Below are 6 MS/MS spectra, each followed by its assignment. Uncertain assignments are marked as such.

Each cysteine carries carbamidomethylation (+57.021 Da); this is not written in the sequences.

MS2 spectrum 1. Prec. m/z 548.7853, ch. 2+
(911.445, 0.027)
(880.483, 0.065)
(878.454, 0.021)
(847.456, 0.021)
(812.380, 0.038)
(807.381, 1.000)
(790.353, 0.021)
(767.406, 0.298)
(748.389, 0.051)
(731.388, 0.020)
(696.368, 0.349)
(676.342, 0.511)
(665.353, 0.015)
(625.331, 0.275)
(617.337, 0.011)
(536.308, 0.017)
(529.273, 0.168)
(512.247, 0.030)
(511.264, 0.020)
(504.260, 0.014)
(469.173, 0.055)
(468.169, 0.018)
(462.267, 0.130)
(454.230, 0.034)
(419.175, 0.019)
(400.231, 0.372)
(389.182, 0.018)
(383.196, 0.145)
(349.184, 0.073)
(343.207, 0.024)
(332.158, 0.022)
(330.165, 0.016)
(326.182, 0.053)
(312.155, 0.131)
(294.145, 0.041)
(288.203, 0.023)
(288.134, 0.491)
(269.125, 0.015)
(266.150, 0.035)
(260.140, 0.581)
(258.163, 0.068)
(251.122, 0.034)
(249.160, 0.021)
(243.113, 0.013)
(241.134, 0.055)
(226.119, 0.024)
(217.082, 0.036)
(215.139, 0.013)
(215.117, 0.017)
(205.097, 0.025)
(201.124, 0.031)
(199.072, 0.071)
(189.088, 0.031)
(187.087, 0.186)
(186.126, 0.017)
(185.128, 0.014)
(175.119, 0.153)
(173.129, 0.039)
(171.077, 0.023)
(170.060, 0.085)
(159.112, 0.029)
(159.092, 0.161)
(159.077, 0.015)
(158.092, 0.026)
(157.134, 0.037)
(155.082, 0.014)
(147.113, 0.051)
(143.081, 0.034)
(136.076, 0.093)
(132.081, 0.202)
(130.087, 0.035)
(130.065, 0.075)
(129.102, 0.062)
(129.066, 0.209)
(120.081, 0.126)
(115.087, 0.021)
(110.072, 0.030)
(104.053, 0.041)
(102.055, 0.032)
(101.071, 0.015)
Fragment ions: 102.055 -> a1, 136.076 -> immonium Y, 158.092 -> y1-NH3, 175.119 -> y1, 189.088 -> a2, 199.072 -> b2-H2O, 217.082 -> b2, 312.155 -> b3-H2O, 330.165 -> b3, 332.158 -> y3-NH3, 349.184 -> y3, 383.196 -> b4-H2O, 454.230 -> b5-H2O, 462.267 -> y4, 625.331 -> y5, 696.368 -> y6, 748.389 -> b7, 767.406 -> y7, 880.483 -> y8
Proposed peptides:
1. ESLAAYLSSR, very strong, 99%
PTMs: none
Precursor error: +0.0 ppm
Explained intensity: 27%
Bonds covered: 7 of 9
Order taken from the database: E1-S2

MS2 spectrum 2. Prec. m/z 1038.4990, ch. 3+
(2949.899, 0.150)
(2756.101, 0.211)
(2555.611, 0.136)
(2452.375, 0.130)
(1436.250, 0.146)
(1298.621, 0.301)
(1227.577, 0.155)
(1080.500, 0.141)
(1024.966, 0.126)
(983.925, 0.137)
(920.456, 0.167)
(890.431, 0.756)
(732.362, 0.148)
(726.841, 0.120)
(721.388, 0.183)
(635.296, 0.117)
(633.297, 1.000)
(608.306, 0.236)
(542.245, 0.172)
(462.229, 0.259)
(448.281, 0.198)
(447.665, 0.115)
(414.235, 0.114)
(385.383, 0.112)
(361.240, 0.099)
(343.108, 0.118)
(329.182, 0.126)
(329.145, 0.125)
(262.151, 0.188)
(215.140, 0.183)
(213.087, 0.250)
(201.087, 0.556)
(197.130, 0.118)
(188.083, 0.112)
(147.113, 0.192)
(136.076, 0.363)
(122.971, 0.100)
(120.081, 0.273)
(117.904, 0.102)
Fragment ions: 120.081 -> immonium F, 147.113 -> y1, 215.140 -> a2, 329.182 -> internal AGSI, 361.240 -> y3, 448.281 -> y4, 542.245 -> internal PDLTD, 608.306 -> y5, 721.388 -> y6, 1080.500 -> y9, 1227.577 -> y10, 1298.621 -> y11
Proposed peptides:
1. EIPDLTDVAGSINFNTQAFCQALCSTIK, strong, 90%
PTMs: only the fixed ones
Precursor error: -3.0 ppm
Explained intensity: 27%
Bonds covered: 8 of 27
Order taken from the database: E1-Q17, C20-A22, T26-I27

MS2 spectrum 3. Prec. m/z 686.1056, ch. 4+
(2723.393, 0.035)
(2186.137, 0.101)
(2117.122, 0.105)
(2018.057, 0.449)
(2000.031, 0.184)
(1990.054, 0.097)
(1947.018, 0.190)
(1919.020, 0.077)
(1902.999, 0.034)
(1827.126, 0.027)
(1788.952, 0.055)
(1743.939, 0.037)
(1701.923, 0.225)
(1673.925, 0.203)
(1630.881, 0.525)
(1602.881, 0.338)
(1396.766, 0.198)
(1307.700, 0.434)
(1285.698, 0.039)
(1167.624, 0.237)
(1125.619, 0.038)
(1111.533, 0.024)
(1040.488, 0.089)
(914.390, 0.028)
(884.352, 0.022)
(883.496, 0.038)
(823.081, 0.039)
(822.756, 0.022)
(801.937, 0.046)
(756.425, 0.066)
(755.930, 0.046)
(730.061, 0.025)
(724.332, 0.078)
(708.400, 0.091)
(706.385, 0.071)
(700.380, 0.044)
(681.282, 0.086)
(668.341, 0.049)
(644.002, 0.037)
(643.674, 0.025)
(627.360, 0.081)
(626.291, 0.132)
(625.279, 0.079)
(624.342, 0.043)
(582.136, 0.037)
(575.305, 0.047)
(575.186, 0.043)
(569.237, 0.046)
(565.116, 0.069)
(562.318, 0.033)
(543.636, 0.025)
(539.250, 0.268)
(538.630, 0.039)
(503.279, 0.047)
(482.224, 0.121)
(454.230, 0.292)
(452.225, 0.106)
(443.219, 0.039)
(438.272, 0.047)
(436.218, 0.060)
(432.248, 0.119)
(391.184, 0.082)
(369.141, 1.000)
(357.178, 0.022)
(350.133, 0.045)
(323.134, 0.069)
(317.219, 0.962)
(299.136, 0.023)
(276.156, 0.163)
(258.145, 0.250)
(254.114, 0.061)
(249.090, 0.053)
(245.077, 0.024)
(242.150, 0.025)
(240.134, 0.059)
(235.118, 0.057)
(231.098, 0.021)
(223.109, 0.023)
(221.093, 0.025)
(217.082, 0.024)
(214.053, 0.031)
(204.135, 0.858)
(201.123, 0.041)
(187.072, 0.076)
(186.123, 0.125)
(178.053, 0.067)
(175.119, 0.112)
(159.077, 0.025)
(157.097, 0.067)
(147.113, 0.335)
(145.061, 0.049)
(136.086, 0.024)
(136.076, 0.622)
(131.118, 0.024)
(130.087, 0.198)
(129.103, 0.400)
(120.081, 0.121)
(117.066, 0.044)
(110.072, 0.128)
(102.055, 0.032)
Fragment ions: 102.055 -> immonium E, 110.072 -> immonium H, 120.081 -> immonium F, 129.103 -> a2, 130.087 -> y1-NH3, 147.113 -> y1, 157.097 -> b2, 258.145 -> y2-H2O, 276.156 -> y2, 350.133 -> internal SFD, 391.184 -> y3, 575.305 -> b11-H2O++, 625.279 -> y5, 706.385 -> b21+++, 822.756 -> b24+++, 1040.488 -> y10, 1111.533 -> y11, 1167.624 -> b11, 1396.766 -> b13, 1602.881 -> a15, 1630.881 -> b15, 1673.925 -> a16, 1701.923 -> b16, 1788.952 -> b17, 1919.020 -> a19, 1947.018 -> b19, 1990.054 -> a20, 2000.031 -> b20-H2O, 2018.057 -> b20, 2117.122 -> b21, 2186.137 -> b22-H2O
Proposed peptides:
1. VGSTQRPLRGDTKPHASGTAVSFDEK, strong, 90%
PTMs: none
Precursor error: +1.5 ppm
Explained intensity: 40%
Bonds covered: 12 of 25
Order taken from the database: V1-G2, S3-D11, T12-K13, P14-H15, G18-T19, S22-F23

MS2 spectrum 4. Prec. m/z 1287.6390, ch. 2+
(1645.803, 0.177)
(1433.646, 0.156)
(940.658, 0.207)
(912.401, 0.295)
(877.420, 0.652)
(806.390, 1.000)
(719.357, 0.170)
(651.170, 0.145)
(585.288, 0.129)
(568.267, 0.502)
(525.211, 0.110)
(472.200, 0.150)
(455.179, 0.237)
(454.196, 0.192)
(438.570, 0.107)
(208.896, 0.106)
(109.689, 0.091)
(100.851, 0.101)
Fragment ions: 454.196 -> b4-H2O, 455.179 -> b4-NH3, 472.200 -> b4, 568.267 -> b5-NH3, 585.288 -> b5, 719.357 -> y6, 806.390 -> y7, 877.420 -> y8
Proposed peptides:
1. QVEDIMNVTQIQNALASTDDQIK, weak, 60%
2. none of these, weak, 40%

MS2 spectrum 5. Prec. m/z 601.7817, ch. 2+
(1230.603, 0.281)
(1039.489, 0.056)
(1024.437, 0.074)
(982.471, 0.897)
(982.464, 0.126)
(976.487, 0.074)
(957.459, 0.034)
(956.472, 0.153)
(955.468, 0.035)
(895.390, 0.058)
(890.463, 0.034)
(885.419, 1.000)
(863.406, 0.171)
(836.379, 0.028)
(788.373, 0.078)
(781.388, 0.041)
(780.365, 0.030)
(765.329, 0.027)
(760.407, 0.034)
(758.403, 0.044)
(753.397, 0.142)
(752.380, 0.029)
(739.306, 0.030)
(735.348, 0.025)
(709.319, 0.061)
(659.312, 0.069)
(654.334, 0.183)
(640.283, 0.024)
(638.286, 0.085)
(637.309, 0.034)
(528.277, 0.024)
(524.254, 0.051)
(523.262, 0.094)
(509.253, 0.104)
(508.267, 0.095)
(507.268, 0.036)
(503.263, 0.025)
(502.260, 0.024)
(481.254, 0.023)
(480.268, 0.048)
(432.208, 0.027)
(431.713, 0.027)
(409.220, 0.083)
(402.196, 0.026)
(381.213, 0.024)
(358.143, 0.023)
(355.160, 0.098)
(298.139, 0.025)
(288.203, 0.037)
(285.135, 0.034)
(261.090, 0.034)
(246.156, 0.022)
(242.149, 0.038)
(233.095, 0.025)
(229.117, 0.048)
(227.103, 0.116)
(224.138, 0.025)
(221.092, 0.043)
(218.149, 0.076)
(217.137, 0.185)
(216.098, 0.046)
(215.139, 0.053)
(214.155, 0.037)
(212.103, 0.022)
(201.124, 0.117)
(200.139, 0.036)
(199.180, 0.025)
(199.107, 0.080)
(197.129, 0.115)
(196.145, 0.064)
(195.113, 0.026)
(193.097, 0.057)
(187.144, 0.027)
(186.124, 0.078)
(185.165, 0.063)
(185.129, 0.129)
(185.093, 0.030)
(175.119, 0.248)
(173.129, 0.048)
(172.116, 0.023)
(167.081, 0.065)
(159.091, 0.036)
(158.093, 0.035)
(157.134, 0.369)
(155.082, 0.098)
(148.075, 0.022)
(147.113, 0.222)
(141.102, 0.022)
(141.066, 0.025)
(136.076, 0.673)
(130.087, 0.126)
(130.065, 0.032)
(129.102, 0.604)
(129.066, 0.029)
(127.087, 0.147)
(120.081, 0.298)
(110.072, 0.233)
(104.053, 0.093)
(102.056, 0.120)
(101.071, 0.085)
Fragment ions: 102.056 -> immonium E, 104.053 -> immonium M, 120.081 -> immonium F, 129.102 -> y1-H2O, 130.087 -> y1-NH3, 136.076 -> immonium Y, 147.113 -> y1, 193.097 -> a2, 200.139 -> y2-H2O, 201.124 -> y2-NH3, 218.149 -> y2, 221.092 -> b2, 358.143 -> internal PEM, 381.213 -> y3, 528.277 -> y4, 659.312 -> y5, 765.329 -> internal PPEMFY, 788.373 -> y6, 885.419 -> y7, 982.471 -> y8, 1039.489 -> y9
Proposed peptides:
1. YGPPEMFYAK, very strong, 99%
PTMs: none
Precursor error: +0.9 ppm
Explained intensity: 46%
Bonds covered: 9 of 9
Order taken from the database: none

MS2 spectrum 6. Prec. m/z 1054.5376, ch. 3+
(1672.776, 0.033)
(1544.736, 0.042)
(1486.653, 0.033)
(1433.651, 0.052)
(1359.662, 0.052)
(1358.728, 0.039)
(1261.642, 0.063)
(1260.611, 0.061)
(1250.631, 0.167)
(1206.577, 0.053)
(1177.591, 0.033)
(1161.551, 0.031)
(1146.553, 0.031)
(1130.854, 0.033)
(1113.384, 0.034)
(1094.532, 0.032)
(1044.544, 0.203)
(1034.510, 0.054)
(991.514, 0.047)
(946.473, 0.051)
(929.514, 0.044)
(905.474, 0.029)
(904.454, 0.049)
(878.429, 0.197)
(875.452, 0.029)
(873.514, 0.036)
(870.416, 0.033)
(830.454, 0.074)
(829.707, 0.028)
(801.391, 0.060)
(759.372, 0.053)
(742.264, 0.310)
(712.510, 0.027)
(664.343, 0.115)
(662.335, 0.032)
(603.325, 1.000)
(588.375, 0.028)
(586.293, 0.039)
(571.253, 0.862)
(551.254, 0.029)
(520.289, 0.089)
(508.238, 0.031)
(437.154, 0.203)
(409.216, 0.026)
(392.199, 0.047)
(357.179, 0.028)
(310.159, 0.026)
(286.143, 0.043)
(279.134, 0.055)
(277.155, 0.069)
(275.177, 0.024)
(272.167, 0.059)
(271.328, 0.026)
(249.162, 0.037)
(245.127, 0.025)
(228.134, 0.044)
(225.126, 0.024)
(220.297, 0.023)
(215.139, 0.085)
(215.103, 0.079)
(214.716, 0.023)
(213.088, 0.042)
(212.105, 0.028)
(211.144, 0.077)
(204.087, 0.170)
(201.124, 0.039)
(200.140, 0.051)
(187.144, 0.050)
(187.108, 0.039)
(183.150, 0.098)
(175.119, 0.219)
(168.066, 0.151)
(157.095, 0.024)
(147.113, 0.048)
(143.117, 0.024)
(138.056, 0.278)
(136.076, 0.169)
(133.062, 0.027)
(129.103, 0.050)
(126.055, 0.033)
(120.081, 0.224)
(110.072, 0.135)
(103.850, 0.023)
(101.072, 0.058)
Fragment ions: 101.072 -> immonium Q, 120.081 -> immonium F, 136.076 -> immonium Y, 175.119 -> y1, 245.127 -> y4-NH3++, 249.162 -> a2, 272.167 -> y2, 277.155 -> b2, 357.179 -> internal ENL, 586.293 -> y5-NH3, 603.325 -> y5, 759.372 -> b7-NH3, 830.454 -> y7, 875.452 -> b8, 929.514 -> y8, 1044.544 -> y9
Proposed peptides:
1. YLLSGNQVAQLNVENLM(+15.99)DVDVNIPSFPR, strong, 90%
PTMs: oxidation on M17
Precursor error: +1.5 ppm
Explained intensity: 32%
Bonds covered: 8 of 27
Order taken from the database: Y1-L2, L3-V8, A9-V19, N22-I23, P24-F26

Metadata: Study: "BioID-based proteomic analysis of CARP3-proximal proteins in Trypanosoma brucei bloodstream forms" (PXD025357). This sample is of Trypanosoma brucei origin. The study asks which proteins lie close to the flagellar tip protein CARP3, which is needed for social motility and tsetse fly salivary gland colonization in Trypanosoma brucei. Peptides were produced with trypsin as the protease. Acquired on Q Exactive. Charge deconvolution was applied to those fragments whose charge was readable.